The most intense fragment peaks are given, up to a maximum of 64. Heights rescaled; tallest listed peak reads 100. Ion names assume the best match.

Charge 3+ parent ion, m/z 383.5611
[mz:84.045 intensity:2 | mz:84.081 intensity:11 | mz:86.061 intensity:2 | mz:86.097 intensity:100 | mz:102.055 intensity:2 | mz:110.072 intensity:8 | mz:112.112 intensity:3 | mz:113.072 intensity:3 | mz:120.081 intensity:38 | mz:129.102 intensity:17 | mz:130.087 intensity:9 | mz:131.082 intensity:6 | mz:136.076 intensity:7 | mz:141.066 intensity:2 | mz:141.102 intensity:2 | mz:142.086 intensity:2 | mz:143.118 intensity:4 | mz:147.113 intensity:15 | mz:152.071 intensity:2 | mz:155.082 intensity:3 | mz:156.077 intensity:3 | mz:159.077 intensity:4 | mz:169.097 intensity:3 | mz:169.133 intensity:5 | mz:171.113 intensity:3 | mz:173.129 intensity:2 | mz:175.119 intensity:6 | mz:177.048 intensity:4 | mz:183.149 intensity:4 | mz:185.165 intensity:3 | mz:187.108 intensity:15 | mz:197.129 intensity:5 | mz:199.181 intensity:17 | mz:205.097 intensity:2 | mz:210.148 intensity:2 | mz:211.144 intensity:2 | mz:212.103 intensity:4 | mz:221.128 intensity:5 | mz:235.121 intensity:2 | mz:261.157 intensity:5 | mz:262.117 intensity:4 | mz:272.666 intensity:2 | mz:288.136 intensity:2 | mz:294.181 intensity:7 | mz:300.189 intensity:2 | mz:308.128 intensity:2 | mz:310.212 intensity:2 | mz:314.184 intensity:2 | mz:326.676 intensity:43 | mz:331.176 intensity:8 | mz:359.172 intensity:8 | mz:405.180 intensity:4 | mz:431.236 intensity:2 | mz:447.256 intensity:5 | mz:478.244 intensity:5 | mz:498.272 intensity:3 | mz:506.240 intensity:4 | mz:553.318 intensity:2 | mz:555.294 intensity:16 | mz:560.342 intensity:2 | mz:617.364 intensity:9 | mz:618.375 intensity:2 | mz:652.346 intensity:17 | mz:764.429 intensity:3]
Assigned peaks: {"y1": 147.11, "y2": 261.16, "y2 2+": 131.08, "y3": 447.26, "y4": 560.34, "y5": 617.36, "y6": 764.43, "y1-H2O": 129.10, "y1-NH3": 130.09, "a2": 199.18, "GT-H2O internal": 141.07, "IG-CO internal": 143.12, "GT internal": 159.08, "IG internal": 171.11, "FG internal": 205.10, "LK[Carboxymethyl] internal": 300.19, "K-NH3 immonium": 84.08, "L/I immonium": 86.10, "F immonium": 120.08}
Proposed peptide: LIGTFGLK[Carboxymethyl]NK
Confidence: 75%
Lower-ranked matches: none close

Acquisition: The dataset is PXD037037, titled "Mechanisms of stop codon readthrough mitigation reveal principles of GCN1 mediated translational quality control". The study's record names Caenorhabditis elegans and Homo sapiens. For digestion, trypsin was used. Setup: Q Exactive HF, HCD.